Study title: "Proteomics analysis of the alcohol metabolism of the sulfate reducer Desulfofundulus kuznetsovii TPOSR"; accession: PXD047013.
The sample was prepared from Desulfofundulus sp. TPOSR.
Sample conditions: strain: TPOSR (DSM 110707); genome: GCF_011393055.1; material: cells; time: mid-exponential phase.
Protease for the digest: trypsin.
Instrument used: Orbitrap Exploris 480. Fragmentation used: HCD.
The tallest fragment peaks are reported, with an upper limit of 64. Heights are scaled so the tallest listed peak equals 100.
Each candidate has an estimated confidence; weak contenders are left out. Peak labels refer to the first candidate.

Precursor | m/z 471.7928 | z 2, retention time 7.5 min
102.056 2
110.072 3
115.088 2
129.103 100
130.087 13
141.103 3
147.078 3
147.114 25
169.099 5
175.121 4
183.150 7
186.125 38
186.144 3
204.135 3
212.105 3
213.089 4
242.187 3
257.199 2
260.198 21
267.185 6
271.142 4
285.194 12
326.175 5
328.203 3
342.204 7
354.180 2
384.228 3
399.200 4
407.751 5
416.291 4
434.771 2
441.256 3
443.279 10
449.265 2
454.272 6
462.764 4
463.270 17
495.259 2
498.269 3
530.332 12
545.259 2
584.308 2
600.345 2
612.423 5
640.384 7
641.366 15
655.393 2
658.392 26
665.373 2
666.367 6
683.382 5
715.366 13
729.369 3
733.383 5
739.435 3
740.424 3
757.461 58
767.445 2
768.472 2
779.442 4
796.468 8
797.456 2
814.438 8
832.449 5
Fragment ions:
- 147.114: y1
- 260.198: y2
- 416.291: y4
- 530.332: y5
- 658.392: y6
- 757.461: y7
- 443.279: y8(2+)
- 186.125: b2
- 285.194: b3
- 683.382: b7
- 796.468: b8
- 129.103: y1-18
- 130.087: y1-17
- 242.187: y2-18
- 641.366: y6-17
- 434.771: y8-17(2+)
- 169.099: b2-17
- 267.185: b3-18
- 665.373: b7-18
- 666.367: b7-17
- 779.442: b8-17
- 257.199: a3
- 655.393: a7
- 768.472: a8
- 271.142: int. NGV
- 384.228: int. NGVL
- 399.200: int. VQNG
Candidate: GKVQNGVLK [confident, 99%]
Error: +5.5 ppm
Share of listed intensity explained: 71%
Bond coverage: 7 of 8
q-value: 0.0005
Protein match: Alanine--tRNA ligase (alaS, A0A1M6ID53)
Protein positions: 535-543
Measured neutral mass: 941.571 Da